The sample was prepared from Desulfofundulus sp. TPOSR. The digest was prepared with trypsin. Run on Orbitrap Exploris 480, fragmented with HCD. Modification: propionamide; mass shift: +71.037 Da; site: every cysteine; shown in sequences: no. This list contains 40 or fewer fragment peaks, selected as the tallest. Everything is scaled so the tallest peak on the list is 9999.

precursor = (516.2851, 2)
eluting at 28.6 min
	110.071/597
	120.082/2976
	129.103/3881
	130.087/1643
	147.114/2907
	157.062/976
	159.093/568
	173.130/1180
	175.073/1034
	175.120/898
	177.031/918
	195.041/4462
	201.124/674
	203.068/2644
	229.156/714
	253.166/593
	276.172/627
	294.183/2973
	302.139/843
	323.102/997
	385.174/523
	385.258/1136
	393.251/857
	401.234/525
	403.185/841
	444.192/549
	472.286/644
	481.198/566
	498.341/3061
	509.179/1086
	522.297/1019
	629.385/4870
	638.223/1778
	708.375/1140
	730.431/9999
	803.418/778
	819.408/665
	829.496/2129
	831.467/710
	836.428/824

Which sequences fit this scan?
SDVTMIRPL
Reliability: 99%

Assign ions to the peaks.
int VT-CO (173.130) | a2 (175.073) | int VT (201.124) | b2 (203.068) | y2 (229.156) | b3 (302.139) | b4-H2O (385.174) | y3 (385.258) | int MIR (401.234) | b4 (403.185) | y4 (498.341) | y5 (629.385) | y6 (730.431) | b7 (803.418) | y7 (829.496)

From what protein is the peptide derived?
tRNA(Ile)-lysidine synthetase, N-terminal domain-containing protein (SAMN02745219_01244, A0A1M6ELS6, Desulfofundulus thermosubterraneus), residues 165 to 173.

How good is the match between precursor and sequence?
With a calculated m/z of 516.2813, the error comes to +7.3 ppm.

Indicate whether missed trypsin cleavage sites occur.
There are none.